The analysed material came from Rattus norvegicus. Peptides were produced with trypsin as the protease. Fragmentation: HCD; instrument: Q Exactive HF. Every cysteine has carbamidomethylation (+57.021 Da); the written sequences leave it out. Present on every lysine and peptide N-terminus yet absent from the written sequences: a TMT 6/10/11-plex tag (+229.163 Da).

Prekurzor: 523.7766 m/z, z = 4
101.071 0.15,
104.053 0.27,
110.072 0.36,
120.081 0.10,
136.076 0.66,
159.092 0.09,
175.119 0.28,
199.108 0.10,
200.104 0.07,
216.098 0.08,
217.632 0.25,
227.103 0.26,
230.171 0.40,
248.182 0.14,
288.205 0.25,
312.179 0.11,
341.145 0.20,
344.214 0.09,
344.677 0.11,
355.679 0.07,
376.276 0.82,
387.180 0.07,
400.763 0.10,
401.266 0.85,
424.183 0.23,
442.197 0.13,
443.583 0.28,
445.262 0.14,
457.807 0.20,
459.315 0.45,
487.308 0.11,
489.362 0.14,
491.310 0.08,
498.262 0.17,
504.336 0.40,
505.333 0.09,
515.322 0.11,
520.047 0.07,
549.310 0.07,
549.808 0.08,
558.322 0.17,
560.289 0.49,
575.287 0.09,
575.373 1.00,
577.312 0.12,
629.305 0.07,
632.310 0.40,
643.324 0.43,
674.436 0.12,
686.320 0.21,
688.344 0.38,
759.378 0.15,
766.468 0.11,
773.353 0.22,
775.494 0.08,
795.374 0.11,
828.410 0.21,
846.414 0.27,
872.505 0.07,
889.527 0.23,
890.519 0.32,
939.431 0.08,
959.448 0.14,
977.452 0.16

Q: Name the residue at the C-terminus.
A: K = lysine.

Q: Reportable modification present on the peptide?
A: Modifications to report: none.

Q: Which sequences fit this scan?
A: NTDQASMPENTVAQK (99%)

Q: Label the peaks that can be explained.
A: {"575.373": "y3", "376.276": "y1", "560.289": "b3", "230.171": "whole tag", "504.336": "y2", "688.344": "b4", "846.414": "b6", "104.053": "imm. M", "889.527": "y6", "828.410": "b6-H2O", "341.145": "internal PEN", "558.322": "y8^2+", "977.452": "b7", "759.378": "b5", "101.071": "imm. Q", "959.448": "b7-H2O", "445.262": "b2", "442.197": "internal PENT", "674.436": "y4", "487.308": "y2-NH3", "344.214": "b1", "775.494": "y5", "549.808": "y8-NH3^2+", "549.310": "y8-H2O^2+", "872.505": "y6-NH3"}